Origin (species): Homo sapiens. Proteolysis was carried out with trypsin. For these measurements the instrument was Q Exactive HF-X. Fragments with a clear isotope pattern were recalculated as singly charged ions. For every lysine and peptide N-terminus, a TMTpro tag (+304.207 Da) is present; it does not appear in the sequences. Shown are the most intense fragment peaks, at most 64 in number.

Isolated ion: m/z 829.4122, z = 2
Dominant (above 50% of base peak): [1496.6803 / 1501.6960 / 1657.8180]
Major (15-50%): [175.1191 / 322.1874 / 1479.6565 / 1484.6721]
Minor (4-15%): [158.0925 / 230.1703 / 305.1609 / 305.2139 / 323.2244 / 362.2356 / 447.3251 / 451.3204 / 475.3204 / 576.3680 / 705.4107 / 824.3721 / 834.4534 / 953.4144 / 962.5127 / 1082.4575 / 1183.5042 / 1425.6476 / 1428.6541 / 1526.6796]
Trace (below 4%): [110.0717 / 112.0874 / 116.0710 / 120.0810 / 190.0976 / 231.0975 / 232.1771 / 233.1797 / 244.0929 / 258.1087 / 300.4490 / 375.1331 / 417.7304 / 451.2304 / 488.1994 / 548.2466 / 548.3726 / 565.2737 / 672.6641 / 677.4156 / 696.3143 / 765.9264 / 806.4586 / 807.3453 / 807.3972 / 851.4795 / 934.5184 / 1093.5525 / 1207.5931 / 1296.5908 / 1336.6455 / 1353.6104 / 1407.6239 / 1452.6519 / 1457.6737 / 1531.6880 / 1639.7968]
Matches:
1) GITQ[Deamidated]EQMNEFR, probability 99%
PTMs: deamidation on Q4 | Chemical formula: C64[13C]7H113N17[15N]2O24S | Precursor error: -0.2 ppm | Matched intensity: 45% | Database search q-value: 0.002 | Source protein: Alpha-actinin-2 (ACTN2, P35609) | Position in protein: 749-759 | Protein's organism: Homo sapiens | Measured neutral mass: 1656.810 Da | Order not fixed by the main ion series: none
Fragment matches: 175.1191 y1; 322.1874 y2; 451.2304 y3; 565.2737 y4; 696.3143 y5; 824.3721 y6; 953.4144 y7; 1082.4575 y8; 1183.5042 y9; 1296.5908 y10; 362.2356 b1; 475.3204 b2; 576.3680 b3; 705.4107 b4; 834.4534 b5; 962.5127 b6; 1093.5525 b7; 1207.5931 b8; 1336.6455 b9; 158.0925 y1-NH3; 305.1609 y2-NH3; 548.2466 y4-NH3; 807.3453 y6-NH3; 447.3251 a2; 548.3726 a3; 677.4156 a4; 806.4586 a5; 934.5184 a6; 1657.8180 precursor; 375.1331 int(MNE); 488.1994 int(TQ[Deamidated]EQ); 112.0874 imm(R-NH3); 120.0810 imm(F); 305.2139 whole tag